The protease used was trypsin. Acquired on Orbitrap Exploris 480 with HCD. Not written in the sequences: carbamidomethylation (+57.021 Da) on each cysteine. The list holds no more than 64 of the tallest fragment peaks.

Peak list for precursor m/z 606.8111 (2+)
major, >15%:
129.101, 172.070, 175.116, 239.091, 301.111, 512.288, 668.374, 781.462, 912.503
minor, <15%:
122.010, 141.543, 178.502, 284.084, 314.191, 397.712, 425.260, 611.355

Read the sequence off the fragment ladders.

The 2+ precursor at m/z 606.8111 corresponds to a neutral mass of 1211.608 Da.

y series, C-terminal end first, starting from the mass of water plus a proton (19.018):
y1 175.116: +156.098 = R
y3 425.260: +250.144 = possibly H + L/I
y4 512.288: +87.028 = S
y5 611.355: +99.067 = V
y6 668.374: +57.019 = G
y7 781.462: +113.088 = L/I
y8 912.503: +131.041 = M
Subtracting the last y ion from MH+: 300.11 = possibly H + Y, or N + W

b-ion ladder, read starting at the N-terminus, from a single proton (1.007):
b2 172.070: +171.063 = possibly G + N
b3 301.111: +129.041 = E

These singly charged ions give only part of the sequence: [171.063 Da]EMLGVS[250.144 Da]R. Leu and Ile weigh the same, so both are written L.

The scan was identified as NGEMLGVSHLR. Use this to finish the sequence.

The gap of 171.063 is NG, calculated 171.064.
The gap of 250.144 is HL, calculated 250.143.
Total: 1211.608 Da calculated, 1211.608 Da from the precursor.

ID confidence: 99%
Fragment annotation:
* 175.116 = y1
* 425.260 = y3
* 512.288 = y4
* 611.355 = y5
* 668.374 = y6
* 781.462 = y7
* 912.503 = y8
* 172.070 = b2
* 301.111 = b3
* 284.084 = b3-NH3